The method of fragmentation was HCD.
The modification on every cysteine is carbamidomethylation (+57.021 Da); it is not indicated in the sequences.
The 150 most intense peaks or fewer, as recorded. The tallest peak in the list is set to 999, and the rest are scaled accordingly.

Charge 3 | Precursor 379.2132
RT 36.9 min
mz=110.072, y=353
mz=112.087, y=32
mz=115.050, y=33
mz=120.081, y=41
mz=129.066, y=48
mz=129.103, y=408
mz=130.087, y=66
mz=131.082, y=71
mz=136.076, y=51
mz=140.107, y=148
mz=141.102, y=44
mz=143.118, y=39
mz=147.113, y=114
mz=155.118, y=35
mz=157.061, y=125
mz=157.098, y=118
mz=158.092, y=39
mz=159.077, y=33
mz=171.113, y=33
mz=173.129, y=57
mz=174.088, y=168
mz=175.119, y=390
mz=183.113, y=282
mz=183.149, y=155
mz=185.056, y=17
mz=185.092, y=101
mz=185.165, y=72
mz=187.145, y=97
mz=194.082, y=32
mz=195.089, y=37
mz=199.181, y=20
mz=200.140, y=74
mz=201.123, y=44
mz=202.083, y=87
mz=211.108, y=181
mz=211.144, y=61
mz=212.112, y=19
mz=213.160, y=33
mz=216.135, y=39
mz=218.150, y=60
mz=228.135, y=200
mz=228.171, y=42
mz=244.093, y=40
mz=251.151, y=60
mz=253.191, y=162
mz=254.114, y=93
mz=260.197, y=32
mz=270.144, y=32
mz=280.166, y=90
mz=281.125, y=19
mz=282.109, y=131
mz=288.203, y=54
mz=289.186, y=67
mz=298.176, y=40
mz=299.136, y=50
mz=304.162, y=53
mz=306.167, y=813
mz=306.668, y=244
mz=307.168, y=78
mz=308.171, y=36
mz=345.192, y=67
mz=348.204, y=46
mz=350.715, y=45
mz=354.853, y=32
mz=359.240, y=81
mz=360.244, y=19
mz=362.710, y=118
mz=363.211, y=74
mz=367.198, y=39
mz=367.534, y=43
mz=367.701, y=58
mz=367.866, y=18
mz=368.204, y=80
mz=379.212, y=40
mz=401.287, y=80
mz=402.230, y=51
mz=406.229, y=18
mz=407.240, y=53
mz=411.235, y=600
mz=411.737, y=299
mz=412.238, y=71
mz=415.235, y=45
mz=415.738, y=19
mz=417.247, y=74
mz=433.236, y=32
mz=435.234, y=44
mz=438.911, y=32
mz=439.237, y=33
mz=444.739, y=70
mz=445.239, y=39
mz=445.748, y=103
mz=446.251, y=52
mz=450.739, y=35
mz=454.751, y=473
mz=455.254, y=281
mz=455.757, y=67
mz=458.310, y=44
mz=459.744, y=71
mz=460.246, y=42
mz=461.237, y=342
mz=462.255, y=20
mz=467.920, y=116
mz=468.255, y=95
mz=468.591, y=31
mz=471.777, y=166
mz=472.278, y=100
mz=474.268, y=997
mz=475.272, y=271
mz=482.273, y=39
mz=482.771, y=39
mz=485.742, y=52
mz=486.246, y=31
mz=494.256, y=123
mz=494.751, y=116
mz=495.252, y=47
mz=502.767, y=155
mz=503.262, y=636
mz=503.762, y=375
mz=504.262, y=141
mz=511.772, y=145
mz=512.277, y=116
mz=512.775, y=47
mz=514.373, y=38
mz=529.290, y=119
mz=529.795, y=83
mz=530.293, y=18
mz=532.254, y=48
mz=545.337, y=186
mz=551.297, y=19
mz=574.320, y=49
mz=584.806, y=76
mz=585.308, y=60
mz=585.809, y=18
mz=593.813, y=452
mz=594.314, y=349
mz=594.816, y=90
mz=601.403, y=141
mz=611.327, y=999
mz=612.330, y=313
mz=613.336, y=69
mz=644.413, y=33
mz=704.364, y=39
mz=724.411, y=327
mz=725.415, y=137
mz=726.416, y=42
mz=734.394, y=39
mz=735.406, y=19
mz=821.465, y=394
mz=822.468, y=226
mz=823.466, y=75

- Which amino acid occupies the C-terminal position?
  Arginine, written R.

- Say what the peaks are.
  611.327 is y5; 474.268 is y4; 306.167 is y5^2; 503.262 is y9-NH3^2; 411.235 is y7^2; 454.751 is y8^2; 821.465 is y7; 175.119 is y1; 503.762 is y9-NH3^2 M+1; 110.072 is immonium H; 724.411 is y6; 612.330 is y5 M+1; 411.737 is y7^2 M+1; 455.254 is y8^2 M+1; 475.272 is y4 M+1; 306.668 is y5^2 M+1; 822.468 is y7 M+1; 228.135 is b2; 211.108 is b2-NH3; 174.088 is int(NS-CO); 183.149 is int(PL-CO); 502.767 is y9-H2O^2; 511.772 is y9^2; 504.262 is y9-NH3^2 M+2; 725.415 is y6 M+1; 362.710 is y6^2; 157.098 is int(SP-CO); 512.277 is y9^2 M+1; 445.748 is y8-H2O^2; 185.092 is int(SP); 280.166 is int(SPL-H2O); 202.083 is int(NS); 307.168 is y5^2 M+2; 823.466 is y7 M+2; 417.247 is y3; 200.140 is a2; 363.211 is y6^2 M+1; 412.238 is y7^2 M+2; 613.336 is y5 M+2; 455.757 is y8^2 M+2; 211.144 is int(PL); 251.151 is int(LH); 304.162 is y2; 446.251 is y8-H2O^2 M+1; 402.230 is y7-H2O^2; 299.136 is int(NSP); 512.775 is y9^2 M+2; 348.204 is int(PLH); 435.234 is int(SPLH); 726.416 is y6 M+2; 298.176 is int(SPL); 379.212 is parent^3; 143.118 is int(GL-CO); 158.092 is y1-NH3; 195.089 is int(HG); 308.171 is int(LHG); 171.113 is int(GL); 112.087 is immonium R-NH3; 212.112 is b2-NH3 M+1; 281.125 is int(NSP-H2O)

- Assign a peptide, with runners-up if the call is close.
  * LNSPLHGLER | 99%

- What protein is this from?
  tRNA wybutosine-synthesizing protein 4 (LCMT2, O60294), residues 238 to 247.

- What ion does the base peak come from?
  The m/z 611.327 peak is y5, meaning the last 5 residues (HGLER), charge 1+.

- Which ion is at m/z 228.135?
  Peak m/z 228.135 -> b2: the first 2 residues (LN), charge 1+.